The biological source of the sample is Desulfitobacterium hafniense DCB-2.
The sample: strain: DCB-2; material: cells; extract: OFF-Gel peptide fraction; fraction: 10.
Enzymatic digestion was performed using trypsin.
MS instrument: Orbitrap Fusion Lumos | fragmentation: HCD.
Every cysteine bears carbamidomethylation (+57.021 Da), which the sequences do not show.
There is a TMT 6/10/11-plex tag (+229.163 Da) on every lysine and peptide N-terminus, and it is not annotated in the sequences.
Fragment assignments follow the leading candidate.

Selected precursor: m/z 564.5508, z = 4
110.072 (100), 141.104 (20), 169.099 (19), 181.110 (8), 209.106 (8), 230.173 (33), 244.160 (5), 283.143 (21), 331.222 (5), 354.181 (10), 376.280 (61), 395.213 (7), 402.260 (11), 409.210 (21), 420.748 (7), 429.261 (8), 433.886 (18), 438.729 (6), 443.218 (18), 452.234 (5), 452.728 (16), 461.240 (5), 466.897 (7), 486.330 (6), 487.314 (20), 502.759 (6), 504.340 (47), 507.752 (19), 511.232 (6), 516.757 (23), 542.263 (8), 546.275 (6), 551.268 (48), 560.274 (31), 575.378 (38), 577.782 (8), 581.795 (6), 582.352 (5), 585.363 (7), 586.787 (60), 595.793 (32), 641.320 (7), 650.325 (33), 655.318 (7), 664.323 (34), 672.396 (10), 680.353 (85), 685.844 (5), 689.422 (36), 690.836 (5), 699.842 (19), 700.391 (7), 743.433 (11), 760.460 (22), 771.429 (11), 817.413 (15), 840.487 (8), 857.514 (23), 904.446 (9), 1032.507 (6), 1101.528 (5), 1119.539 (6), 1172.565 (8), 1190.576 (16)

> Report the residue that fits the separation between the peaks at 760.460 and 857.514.
The gap equals 97.054 and corresponds to proline (P), which has a residue mass of 97.053.

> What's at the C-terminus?
Lysine (K).

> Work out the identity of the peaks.
| m/z | ion |
|---|---|
| 110.072 | H immonium |
| 680.353 | b4 |
| 376.280 | y1 |
| 586.787 | b9-H2O++ |
| 551.268 | b8-H2O++ |
| 504.340 | y2 |
| 575.378 | y3 |
| 689.422 | y4 |
| 664.323 | b10++ |
| 230.173 | intact tag |
| 595.793 | b9++ |
| 560.274 | b8++ |
| 857.514 | y6 |
| 516.757 | b7++ |
| 760.460 | y5 |
| 283.143 | internal-PAN |
| 409.210 | b5++ |
| 487.314 | y2-NH3 |
| 141.104 | internal-AP-CO |
| 169.099 | internal-AP |
| 699.842 | b11++ |
| 507.752 | b7-H2O++ |
| 443.218 | b10+++ |
| 452.728 | b6++ |
| 1190.576 | b9 |
| 817.413 | b5 |
| 743.433 | y5-NH3 |
| 402.260 | b2 |
| 672.396 | y4-NH3 |
| 354.181 | internal-APAN |
| 904.446 | b6 |
| 181.110 | internal-AH-CO |
| 840.487 | y6-NH3 |
| 209.106 | internal-AH |
| 429.261 | y6++ |
| 1172.565 | b9-H2O |
| 420.748 | y6-NH3++ |
| 466.897 | b11+++ |
| 655.318 | b10-H2O++ |
| 1119.539 | b8 |
| 486.330 | y2-H2O |
| 1032.507 | b7 |
| 331.222 | b1 |
| 690.836 | b11-H2O++ |
| 244.160 | y2-NH3++ |
| 1101.528 | b8-H2O |

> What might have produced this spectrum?
TAYDHSQSAHAPANAQK (almost certain, 99%)

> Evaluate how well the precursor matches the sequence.
The theoretical value, m/z 564.5447, yields a relative error of +10.8 ppm.

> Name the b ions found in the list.
b1, b2, b4, b5, b6, b7, b8, b9, b10 and b11.